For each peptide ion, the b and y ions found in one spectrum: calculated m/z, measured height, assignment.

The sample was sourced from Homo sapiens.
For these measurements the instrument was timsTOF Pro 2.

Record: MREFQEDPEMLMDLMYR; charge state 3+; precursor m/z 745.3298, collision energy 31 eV
1. 288.1489	0.04 "b2"
2. 338.1823	0.06 "y2"
3. 346.6629	0.06 "b5++"
4. 411.1842	0.04 "b6++"
5. 414.6908	0.12 "y6++"
6. 417.1915	0.07 "b3"
7. 468.6976	0.11 "b7++"
8. 469.2228	0.08 "y3"
9. 471.2328	0.06 "y7++"
10. 517.2240	0.16 "b8++"
11. 536.7531	0.03 "y8++"
12. 564.2599	0.14 "b4"
13. 581.7453	0.38 "b9++"
14. 582.3068	0.27 "y4"
15. 647.2656	0.20 "b10++"
16. 649.8007	0.27 "y10++"
17. 692.3185	0.16 "b5"
18. 697.3338	0.61 "y5"
19. 703.8076	0.15 "b11++"
20. 707.3142	0.04 "y11++"
21. 769.3278	0.06 "b12++"
22. 821.3610	0.19 "b6"
23. 826.8413	0.05 "b13++"
24. 828.3743	1.00 "y6"
25. 835.8648	0.04 "y13++"
26. 883.3834	0.04 "b14++"
27. 909.3990	0.03 "y14++"
28. 936.3880	0.57 "b7"
29. 941.4583	0.40 "y7"
30. 948.9036	0.04 "b15++"
31. 1033.4408	0.03 "b8"
32. 1072.4988	0.18 "y8"
33. 1162.4834	0.28 "b9"
34. 1201.5414	0.04 "y9"
35. 1293.5238	0.08 "b10"
36. 1298.5941	0.04 "y10"
37. 1406.6079	0.04 "b11"
38. 1413.6211	0.02 "y11"
39. 1537.6484	0.02 "b12"

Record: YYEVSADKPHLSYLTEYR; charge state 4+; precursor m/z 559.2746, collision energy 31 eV
1. 327.1339	0.66 "b2"
2. 338.1823	0.22 "y2"
3. 456.1765	0.22 "b3"
4. 467.2249	0.44 "y3"
5. 527.2480	0.26 "b9++"
6. 568.2726	1.00 "y4"
7. 591.3011	0.20 "y9++"
8. 595.7775	0.21 "b10++"
9. 639.8275	0.39 "y10++"
10. 652.3195	0.09 "b11++"
11. 681.3566	0.38 "y5"
12. 695.8355	0.24 "b12++"
13. 703.8750	0.29 "y11++"
14. 761.3884	0.25 "y12++"
15. 777.3672	0.19 "b13++"
16. 796.9070	0.42 "y13++"
17. 840.4230	0.50 "y14++"
18. 844.4199	0.30 "y6"
19. 889.9572	0.28 "y15++"
20. 931.4520	0.15 "y7"
21. 954.4785	0.26 "y16++"
22. 1044.5360	0.10 "y8"
23. 1181.5950	0.25 "y9"
24. 1190.5476	0.10 "b10"
25. 1278.6477	0.20 "y10"

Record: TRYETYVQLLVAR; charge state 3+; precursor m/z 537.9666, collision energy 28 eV
1. 246.1561	1.00 "y2"
2. 258.1561	0.56 "b2"
3. 345.2245	0.58 "y3"
4. 407.6901	0.77 "b6++"
5. 421.2194	0.60 "b3"
6. 458.3085	0.85 "y4"
7. 571.3926	0.52 "y5"
8. 651.3097	0.26 "b5"
9. 699.4512	0.23 "y6"
10. 798.5196	0.47 "y7"
11. 814.3730	0.42 "b6"
12. 913.4414	0.50 "b7"
13. 1041.5000	0.50 "b8"

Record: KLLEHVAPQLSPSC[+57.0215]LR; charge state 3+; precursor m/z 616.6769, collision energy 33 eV
1. 311.1896	0.25 "b5++"
2. 316.6629	0.11 "y5++"
3. 355.2704	0.09 "b3"
4. 360.1789	0.10 "y6++"
5. 360.7238	0.16 "b6++"
6. 396.2423	0.20 "b7++"
7. 444.7687	0.12 "b8++"
8. 448.2337	0.10 "y3"
9. 480.7502	0.10 "y8++"
10. 484.3130	0.21 "b4"
11. 508.7980	0.17 "b9++"
12. 529.2766	0.19 "y9++"
13. 535.2657	0.14 "y4"
14. 565.3400	0.11 "b10++"
15. 608.8561	0.12 "b11++"
16. 621.3719	0.45 "b5"
17. 632.3185	1.00 "y5"
18. 682.8588	0.11 "y12++"
19. 719.3505	0.67 "y6"
20. 720.4403	0.18 "b6"
21. 791.4774	0.74 "b7"
22. 803.9221	0.07 "y14++"
23. 832.4346	0.21 "y7"
24. 860.4642	0.09 "y15++"
25. 888.5302	0.10 "b8"
26. 960.4931	0.26 "y8"
27. 1016.5887	0.11 "b9"
28. 1057.5459	0.23 "y9"
29. 1128.5830	0.05 "y10"
30. 1129.6729	0.09 "b10"
31. 1216.7048	0.06 "b11"
32. 1227.6514	0.04 "y11"

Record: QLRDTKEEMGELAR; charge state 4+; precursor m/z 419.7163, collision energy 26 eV
1. 246.1561	0.28 "y2"
2. 359.2401	0.69 "y3"
3. 398.2510	0.18 "b3"
4. 436.2352	0.20 "b7++"
5. 488.2827	0.34 "y4"
6. 500.7565	0.20 "b8++"
7. 513.2780	0.25 "b4"
8. 545.3042	1.00 "y5"
9. 566.2768	0.02 "b9++"
10. 614.3256	0.53 "b5"
11. 659.3088	0.12 "b11++"
12. 676.3447	0.22 "y6"
13. 742.4206	0.12 "b6"
14. 805.3873	0.22 "y7"
15. 871.4632	0.10 "b7"
16. 934.4299	0.02 "y8"
17. 1000.5058	0.07 "b8"

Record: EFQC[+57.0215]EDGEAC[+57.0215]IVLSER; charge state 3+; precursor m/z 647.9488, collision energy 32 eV
1. 304.1616	0.50 "y2"
2. 391.1936	0.43 "y3"
3. 438.7340	0.50 "y7++"
4. 504.2776	1.00 "y4"
5. 565.2075	0.28 "b4"
6. 603.3461	0.95 "y5"
7. 694.2501	0.41 "b5"
8. 716.4301	0.50 "y6"
9. 809.2770	0.28 "b6"
10. 866.2985	0.12 "b7"
11. 876.4608	0.58 "y7"
12. 947.4979	0.13 "y8"
13. 995.3411	0.25 "b8"
14. 1066.3782	0.19 "b9"
15. 1076.5405	0.20 "y9"
16. 1133.5619	0.11 "y10"
17. 1339.4929	0.05 "b11"

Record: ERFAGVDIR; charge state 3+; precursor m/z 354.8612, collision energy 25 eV
1. 286.1510	0.26 "b2"
2. 288.2030	0.80 "y2"
3. 403.2299	0.84 "y3"
4. 433.2194	0.55 "b3"
5. 502.2984	0.45 "y4"
6. 504.2565	0.41 "b4"
7. 559.3198	0.50 "y5"
8. 561.2780	1.00 "b5"
9. 630.3569	0.51 "y6"
10. 660.3464	0.68 "b6"
11. 775.3734	0.10 "b7"

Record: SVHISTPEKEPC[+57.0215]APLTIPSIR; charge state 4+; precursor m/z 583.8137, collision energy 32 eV
1. 324.1666	0.84 "b3"
2. 375.2350	0.54 "y3"
3. 437.2507	0.71 "b4"
4. 448.7818	0.61 "y8++"
5. 472.2878	1.00 "y4"
6. 524.2827	0.58 "b5"
7. 554.7853	0.66 "b10++"
8. 585.3719	0.79 "y5"
9. 625.3304	0.65 "b6"
10. 686.4196	0.73 "y6"
11. 718.8456	0.83 "b13++"
12. 799.5036	0.47 "y7"
13. 823.9140	0.50 "b15++"
14. 851.4258	0.24 "b8"
15. 854.4586	0.58 "y15++"
16. 896.5564	0.37 "y8"
17. 1108.5634	0.31 "b10"
18. 1436.6838	0.37 "b13"

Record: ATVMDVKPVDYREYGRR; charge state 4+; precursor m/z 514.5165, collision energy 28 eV
1. 500.2596	0.42 "y7++"
2. 551.3049	0.11 "y4"
3. 557.7731	0.16 "y8++"
4. 607.3073	0.15 "y9++"
5. 610.3050	0.17 "b11++"
6. 617.2963	0.06 "b6"
7. 655.8336	1.00 "y10++"
8. 680.3475	0.02 "y5"
9. 719.8811	0.12 "y11++"
10. 752.8768	0.02 "b13++"
11. 769.4153	0.12 "y12++"
12. 826.9288	0.14 "y13++"
13. 862.9193	0.14 "b15++"
14. 892.4490	0.13 "y14++"
15. 999.5119	0.13 "y7"
16. 1056.5394	0.11 "b10"
17. 1114.5388	0.13 "y8"
18. 1310.6600	0.14 "y10"

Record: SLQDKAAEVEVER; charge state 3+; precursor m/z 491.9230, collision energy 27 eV
1. 304.1616	0.39 "y2"
2. 357.6927	1.00 "b7++"
3. 403.2299	0.62 "y3"
4. 444.2089	0.39 "b4"
5. 515.7800	0.62 "y9++"
6. 532.2725	0.35 "y4"
7. 536.2695	0.22 "b10++"
8. 572.3038	0.53 "b5"
9. 573.2935	0.52 "y10++"
10. 631.3409	0.71 "y5"
11. 637.3228	0.81 "y11++"
12. 643.3409	0.30 "b6"
13. 760.3835	0.22 "y6"
14. 831.4207	0.85 "y7"
15. 843.4207	0.38 "b8"
16. 902.4578	0.39 "y8"
17. 1030.5527	0.21 "y9"

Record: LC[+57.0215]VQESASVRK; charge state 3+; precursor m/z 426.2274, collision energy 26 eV
1. 274.1220	0.25 "b2"
2. 303.2139	0.41 "y2"
3. 373.1904	0.22 "b3"
4. 402.2823	0.18 "y3"
5. 452.7460	0.49 "y8++"
6. 489.3144	0.42 "y4"
7. 501.2490	0.29 "b4"
8. 502.2802	0.26 "y9++"
9. 560.3515	0.96 "y5"
10. 582.2955	0.24 "y10++"
11. 630.2916	0.34 "b5"
12. 647.3835	1.00 "y6"
13. 776.4261	0.62 "y7"
14. 904.4847	0.60 "y8"

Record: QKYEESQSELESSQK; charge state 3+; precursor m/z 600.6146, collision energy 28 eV
1. 449.2354	0.45 "y4"
2. 454.2220	1.00 "y8++"
3. 578.2780	0.91 "y5"
4. 691.3621	0.96 "y6"
5. 765.3414	0.55 "b6"
6. 820.4047	0.82 "y7"
7. 907.4367	0.93 "y8"
8. 1109.4746	0.27 "b9"
9. 1222.5586	0.49 "b10"

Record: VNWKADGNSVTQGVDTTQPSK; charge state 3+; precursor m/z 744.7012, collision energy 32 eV
1. 331.1976	0.80 "y3"
2. 386.1928	0.73 "b7++"
3. 459.2562	0.79 "y4"
4. 560.3038	0.12 "y5"
5. 586.7884	0.98 "b11++"
6. 599.3300	0.59 "b5"
7. 661.3516	0.67 "y6"
8. 714.3569	0.70 "b6"
9. 771.3784	0.38 "b7"
10. 776.3785	0.62 "y7"
11. 875.4469	0.24 "y8"
12. 885.4213	0.48 "b8"
13. 932.4683	0.11 "y9"
14. 951.4531	0.77 "b18++"
15. 972.4534	1.00 "b9"
16. 1009.9926	0.12 "y19++"
17. 1043.4955	0.32 "b20++"
18. 1060.5270	0.49 "y10"
19. 1071.5217	0.69 "b10"
20. 1161.5746	0.54 "y11"
21. 1172.5695	0.62 "b11"
22. 1260.6431	0.27 "y12"